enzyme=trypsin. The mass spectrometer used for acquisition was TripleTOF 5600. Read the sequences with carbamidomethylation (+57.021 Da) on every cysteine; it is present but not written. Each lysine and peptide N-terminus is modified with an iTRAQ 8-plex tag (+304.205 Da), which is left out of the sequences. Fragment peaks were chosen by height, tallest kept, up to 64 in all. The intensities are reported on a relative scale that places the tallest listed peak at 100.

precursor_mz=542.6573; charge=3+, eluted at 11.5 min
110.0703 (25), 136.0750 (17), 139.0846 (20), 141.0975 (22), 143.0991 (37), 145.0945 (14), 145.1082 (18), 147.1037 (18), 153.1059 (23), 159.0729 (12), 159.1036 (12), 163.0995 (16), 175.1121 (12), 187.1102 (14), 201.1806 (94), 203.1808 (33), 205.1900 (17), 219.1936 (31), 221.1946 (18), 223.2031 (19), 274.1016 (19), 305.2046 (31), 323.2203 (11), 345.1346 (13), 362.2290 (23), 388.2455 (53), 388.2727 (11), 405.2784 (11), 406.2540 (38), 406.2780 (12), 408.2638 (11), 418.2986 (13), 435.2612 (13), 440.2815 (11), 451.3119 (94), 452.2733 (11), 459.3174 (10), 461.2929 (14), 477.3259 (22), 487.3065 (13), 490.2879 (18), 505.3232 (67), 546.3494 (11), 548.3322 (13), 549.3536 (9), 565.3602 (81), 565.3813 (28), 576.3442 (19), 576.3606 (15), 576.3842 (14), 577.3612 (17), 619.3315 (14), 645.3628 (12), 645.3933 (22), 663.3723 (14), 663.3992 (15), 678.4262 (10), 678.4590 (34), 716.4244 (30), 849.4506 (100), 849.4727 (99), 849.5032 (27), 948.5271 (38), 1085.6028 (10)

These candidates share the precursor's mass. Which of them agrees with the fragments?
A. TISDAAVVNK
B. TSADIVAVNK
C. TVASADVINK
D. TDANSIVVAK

C, which is TVASADVINK. Matching the b and y ions to the spectrum gives 3 for A, 3 for B, 8 for C and 2 for D.

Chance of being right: 0.99
Fragment assignments:
* 274.10 = internal SAD
* 406.25 = b1+
* 451.31 = y1+
* 477.33 = a2+
* 487.31 = b2-H2O+
* 505.32 = b2+
* 548.33 = y2-NH3+
* 565.36 = y2+
* 576.36 = b3+
* 645.39 = b4-H2O+
* 663.40 = b4+
* 716.42 = b5-H2O+
* 849.47 = b6+
* 948.53 = b7+